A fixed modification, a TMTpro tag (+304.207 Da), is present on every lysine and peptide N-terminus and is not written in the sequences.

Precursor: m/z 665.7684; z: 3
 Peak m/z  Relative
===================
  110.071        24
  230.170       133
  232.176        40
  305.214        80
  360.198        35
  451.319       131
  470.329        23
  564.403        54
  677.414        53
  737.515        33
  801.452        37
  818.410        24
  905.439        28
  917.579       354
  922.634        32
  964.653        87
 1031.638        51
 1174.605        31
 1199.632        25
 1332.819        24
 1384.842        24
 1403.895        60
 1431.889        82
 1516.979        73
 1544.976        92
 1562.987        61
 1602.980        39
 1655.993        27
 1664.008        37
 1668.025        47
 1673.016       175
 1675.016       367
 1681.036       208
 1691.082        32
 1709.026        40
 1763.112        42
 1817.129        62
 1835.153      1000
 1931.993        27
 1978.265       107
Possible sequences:
1) KARPSPSVIK, firm
Modifications: only the fixed ones
Precursor error: +0.6 ppm
Matched intensity: 20%
Bond coverage: 5 of 9
Precursor neutral mass: 1994.283 Da
Order taken from the database: A2-R3, P4-S7
Fragment assignments:
- 451.319: y1
- 564.403: y2
- 1031.638: y7
- 737.515: b1
- 964.653: b3
- 1332.819: b7
- 1431.889: b8
- 1544.976: b9
- 1403.895: a8
- 1516.979: a9
- 305.214: cleaved tag

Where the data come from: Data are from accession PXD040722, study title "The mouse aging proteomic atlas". This sample is of Mus musculus origin. Conditions of this sample: strain: C57BL/6J; genotype: wild type; mixed in run: ages 6, 15, 24 and 30 months. For digestion, trypsin was used. The spectra were recorded on Orbitrap Fusion Lumos.